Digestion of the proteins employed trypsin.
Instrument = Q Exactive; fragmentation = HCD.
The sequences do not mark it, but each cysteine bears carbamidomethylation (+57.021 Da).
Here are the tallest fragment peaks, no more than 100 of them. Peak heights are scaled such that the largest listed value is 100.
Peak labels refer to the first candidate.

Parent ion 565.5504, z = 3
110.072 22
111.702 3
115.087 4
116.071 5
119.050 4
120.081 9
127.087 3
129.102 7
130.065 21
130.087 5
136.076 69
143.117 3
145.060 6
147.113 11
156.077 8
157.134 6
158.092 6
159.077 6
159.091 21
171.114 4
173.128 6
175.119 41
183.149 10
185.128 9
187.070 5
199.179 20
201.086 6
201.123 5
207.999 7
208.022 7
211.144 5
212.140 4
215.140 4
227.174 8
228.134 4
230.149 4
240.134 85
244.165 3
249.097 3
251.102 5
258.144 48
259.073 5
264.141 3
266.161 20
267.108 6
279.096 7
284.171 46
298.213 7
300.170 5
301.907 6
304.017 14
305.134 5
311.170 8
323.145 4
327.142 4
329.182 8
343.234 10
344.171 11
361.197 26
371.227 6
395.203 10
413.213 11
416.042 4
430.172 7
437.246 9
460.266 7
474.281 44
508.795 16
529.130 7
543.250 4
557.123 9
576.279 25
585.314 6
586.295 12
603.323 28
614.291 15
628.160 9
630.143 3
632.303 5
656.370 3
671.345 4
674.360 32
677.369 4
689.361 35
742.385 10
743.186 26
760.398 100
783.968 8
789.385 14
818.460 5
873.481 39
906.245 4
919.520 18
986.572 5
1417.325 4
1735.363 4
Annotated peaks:
- 175.119: y1 +R
- 361.197: y2 +W
- 474.281: y3 +L
- 603.323: y4 +E
- 674.360: y5 +A
- 789.385: y6 +D
- 557.123: b4
- 628.160: b5 +A
- 743.186: b6 +D
- 906.245: b7 +Y
- 158.092: y1-NH3
- 344.171: y2-NH3
- 585.314: y4-H2O
- 586.295: y4-NH3
- 416.042: a3
- 529.130: a4
- 136.076: Imm-Y
- 159.091: Imm-W
Call: EM[Oxidation]NIADYDAELWR with an iron(III) ion in place of three protons (+52.911 Da); the site is not settled, 0.90